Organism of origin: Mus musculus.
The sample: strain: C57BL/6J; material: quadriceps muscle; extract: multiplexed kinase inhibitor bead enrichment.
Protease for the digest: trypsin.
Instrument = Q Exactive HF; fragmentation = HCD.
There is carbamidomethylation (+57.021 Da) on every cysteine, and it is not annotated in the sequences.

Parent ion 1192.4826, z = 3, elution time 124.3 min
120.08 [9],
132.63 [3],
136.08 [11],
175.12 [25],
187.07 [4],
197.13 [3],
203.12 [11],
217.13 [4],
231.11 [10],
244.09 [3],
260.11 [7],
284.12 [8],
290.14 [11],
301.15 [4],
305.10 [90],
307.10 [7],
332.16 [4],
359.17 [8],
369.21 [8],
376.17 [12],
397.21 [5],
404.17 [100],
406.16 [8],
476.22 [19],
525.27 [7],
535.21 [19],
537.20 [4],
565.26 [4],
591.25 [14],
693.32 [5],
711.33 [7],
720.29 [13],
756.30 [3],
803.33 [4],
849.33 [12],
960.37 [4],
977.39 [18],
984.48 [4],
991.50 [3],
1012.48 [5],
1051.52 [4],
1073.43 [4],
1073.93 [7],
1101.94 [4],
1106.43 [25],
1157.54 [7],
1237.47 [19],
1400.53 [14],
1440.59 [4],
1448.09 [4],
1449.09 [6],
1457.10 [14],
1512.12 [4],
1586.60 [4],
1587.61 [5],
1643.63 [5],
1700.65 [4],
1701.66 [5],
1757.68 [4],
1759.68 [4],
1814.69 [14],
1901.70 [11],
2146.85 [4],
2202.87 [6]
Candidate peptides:
1. (ac)-MMVMQPEGLGAGEGPFSGGGGGEYMEQEEDWDR [confident, 99%]
Modifications: acetylation on the N-terminus
Molecular formula: C150H219N39O55S4
Calculated monoisotopic mass: 3574.4422 Da
Precursor error: -4.5 ppm
Protein: Alpha-actinin-3 (Actn3, O88990)
Position in protein: 2-34
Protein's organism: Mus musculus
Interpreted peaks: y1 = 175.12, y2 = 290.14, y3 = 476.22, y4 = 591.25, y5 = 720.29, y6 = 849.33, y7 = 977.39, y8 = 1106.43, y9 = 1237.47, y10 = 1400.53, y12 = 1586.60, y13 = 1643.63, y14 = 1700.65, y16 = 1814.69, y17 = 1901.70, y19²⁺ = 1073.43, y20 = 2202.87, y20²⁺ = 1101.94, y28²⁺ = 1457.10, b2 = 305.10, b3 = 404.17, b4 = 535.21, y7-NH3 = 960.37, y28-H2O²⁺ = 1448.09, y29-H2O²⁺ = 1512.12, a3 = 376.17, int(EG) = 187.07, int(MV-CO) = 203.12, int(MV) = 231.11, int(GEG) = 244.09, int(MQ) = 260.11, int(PEG) = 284.12, int(PFS) = 332.16, int(VMQ) = 359.17, int(PEGL) = 397.21, int(PEGLGA) = 525.27, imm. F = 120.08, imm. Y = 136.08, y19²⁺ M+1 = 1073.93, y12 M+1 = 1587.61, y14 M+1 = 1701.66